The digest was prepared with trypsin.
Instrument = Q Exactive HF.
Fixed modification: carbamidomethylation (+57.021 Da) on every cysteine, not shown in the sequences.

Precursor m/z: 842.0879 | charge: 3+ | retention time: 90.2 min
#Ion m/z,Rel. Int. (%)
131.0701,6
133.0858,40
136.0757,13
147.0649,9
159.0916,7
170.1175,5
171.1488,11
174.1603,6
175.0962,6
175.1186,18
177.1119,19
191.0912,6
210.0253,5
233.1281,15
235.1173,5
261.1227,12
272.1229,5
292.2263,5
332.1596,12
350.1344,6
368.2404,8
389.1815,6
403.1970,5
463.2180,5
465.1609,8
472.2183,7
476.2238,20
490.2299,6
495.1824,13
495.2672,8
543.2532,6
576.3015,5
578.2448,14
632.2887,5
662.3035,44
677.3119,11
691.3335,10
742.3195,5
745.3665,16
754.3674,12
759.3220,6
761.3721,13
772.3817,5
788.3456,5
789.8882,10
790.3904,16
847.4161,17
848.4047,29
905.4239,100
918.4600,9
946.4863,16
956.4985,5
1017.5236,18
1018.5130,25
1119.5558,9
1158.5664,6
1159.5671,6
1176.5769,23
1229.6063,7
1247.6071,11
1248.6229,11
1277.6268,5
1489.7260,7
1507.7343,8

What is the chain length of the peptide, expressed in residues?
23 amino acid residues.

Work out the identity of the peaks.
175.1186: y1 | 476.2238: y3 | 662.3035: y4 | 761.3721: y5 | 848.4047: y6 | 905.4239: y7 | 1018.5130: y8 | 1119.5558: y9 | 1176.5769: y10 | 1247.6071: y11 | 1507.7343: y13 | 754.3674: y13^2+ | 789.8882: y14^2+ | 272.1229: b3 | 677.3119: b6 | 790.3904: b7 | 847.4161: b8 | 946.4863: b9 | 1017.5236: b10 | 1277.6268: b12 | 1158.5664: y10-H2O | 1229.6063: y11-H2O | 1489.7260: y13-H2O | 745.3665: y13-H2O^2+ | 772.3817: b7-H2O | 233.1281: int(PY-CO) | 261.1227: int(PY) | 332.1596: int(APY) | 350.1344: int(GYE) | 389.1815: int(PYAG) | 403.1970: int(APYA) | 463.2180: int(GYEL) | 465.1609: int(DGYE) | 490.2299: int(PYAGT) | 136.0757: imm(Y) | 159.0916: imm(W) | 1159.5671: y10-H2O isotope

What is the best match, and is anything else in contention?
VDGYELLGVAPYAGTLGSVWWDR
Reliability: high, 99%

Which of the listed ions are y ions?
y1, y3, y4, y5, y6, y7, y8, y9, y10, y11, y13 and y14.

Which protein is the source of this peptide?
Metalloaminopeptidase (LAP41, A0A1D8PJE0), residues 148 to 170.

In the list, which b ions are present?
b3, b6, b7, b8, b9, b10 and b12.